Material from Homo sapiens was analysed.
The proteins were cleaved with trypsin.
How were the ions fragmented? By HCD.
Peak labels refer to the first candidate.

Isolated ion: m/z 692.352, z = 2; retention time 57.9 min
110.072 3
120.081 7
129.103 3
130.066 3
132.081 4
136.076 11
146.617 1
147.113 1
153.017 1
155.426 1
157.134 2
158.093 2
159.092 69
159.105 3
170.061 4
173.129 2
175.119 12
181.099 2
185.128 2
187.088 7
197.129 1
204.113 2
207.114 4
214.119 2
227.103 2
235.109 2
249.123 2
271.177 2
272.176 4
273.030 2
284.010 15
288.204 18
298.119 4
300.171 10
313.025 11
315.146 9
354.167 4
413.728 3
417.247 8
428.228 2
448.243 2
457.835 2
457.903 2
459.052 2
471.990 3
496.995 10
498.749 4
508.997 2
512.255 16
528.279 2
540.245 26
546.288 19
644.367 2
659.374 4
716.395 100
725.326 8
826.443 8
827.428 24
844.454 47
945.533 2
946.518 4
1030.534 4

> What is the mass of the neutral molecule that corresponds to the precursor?
The calculation (m/z − 1.00728) × 2 returns 1382.689 Da.

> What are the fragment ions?
y(6) = 716.395; imm. W = 159.092; y(7) = 844.454; b(4) = 540.245; y(7)-NH3 = 827.428; y(4) = 546.288; y(2) = 288.204; a(4) = 512.255; y(1) = 175.119; LW internal = 300.171; WQ internal = 315.146; y(3) = 417.247; y(7)-H2O = 826.443; b(6) = 725.326; b(3) = 354.167; y(5) = 659.374; y(8) = 1030.534; LW-CO internal = 272.176; y(7)-H2O++ = 413.728; LWQ internal = 428.228; y(4)-H2O = 528.279; y(1)-NH3 = 158.093; y(2)-NH3 = 271.177

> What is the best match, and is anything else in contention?
[Gln->pyro-Glu]-QELWQGLEELR
Match probability: 0.99
Other possibilities: nothing close